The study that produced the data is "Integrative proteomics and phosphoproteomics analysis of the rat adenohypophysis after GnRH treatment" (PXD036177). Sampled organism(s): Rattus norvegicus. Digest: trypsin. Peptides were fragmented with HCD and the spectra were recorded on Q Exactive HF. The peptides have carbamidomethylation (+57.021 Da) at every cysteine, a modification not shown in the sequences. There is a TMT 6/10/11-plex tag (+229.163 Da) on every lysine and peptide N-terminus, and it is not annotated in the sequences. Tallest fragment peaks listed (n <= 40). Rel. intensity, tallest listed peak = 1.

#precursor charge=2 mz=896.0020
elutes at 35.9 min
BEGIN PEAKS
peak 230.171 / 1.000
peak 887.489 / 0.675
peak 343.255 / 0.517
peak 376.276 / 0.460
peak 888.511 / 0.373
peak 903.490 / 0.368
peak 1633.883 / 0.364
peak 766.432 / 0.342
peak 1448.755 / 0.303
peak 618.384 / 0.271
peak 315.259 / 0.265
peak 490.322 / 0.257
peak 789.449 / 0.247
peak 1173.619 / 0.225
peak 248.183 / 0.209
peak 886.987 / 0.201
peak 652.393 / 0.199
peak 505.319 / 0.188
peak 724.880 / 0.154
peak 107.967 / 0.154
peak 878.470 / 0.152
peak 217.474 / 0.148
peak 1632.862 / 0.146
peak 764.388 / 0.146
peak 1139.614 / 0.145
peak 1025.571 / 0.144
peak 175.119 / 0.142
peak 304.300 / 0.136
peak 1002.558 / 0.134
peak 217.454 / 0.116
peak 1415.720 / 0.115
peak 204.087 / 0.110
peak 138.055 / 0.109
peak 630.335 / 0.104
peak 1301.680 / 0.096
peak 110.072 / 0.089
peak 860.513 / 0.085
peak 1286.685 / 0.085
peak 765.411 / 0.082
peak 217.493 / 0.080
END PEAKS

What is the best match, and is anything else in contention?
IFQGNVHNFEK (confidence 0.99)

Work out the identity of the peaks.
y1+ at 376.276, y2+ at 505.319, y3+ at 652.393, y4+ at 766.432, y5+ at 903.490, y6+ at 1002.558, y8+ at 1173.619, y9+ at 1301.680, y10+ at 1448.755, y10++ at 724.880, b1+ at 343.255, b2+ at 490.322, b3+ at 618.384, b5+ at 789.449, b6+ at 888.511, b7+ at 1025.571, b8+ at 1139.614, b9+ at 1286.685, b10+ at 1415.720, a1+ at 315.259, parent-H2O++ at 886.987, parent-NH3++ at 887.489, immonium H at 110.072, cleaved tag at 230.171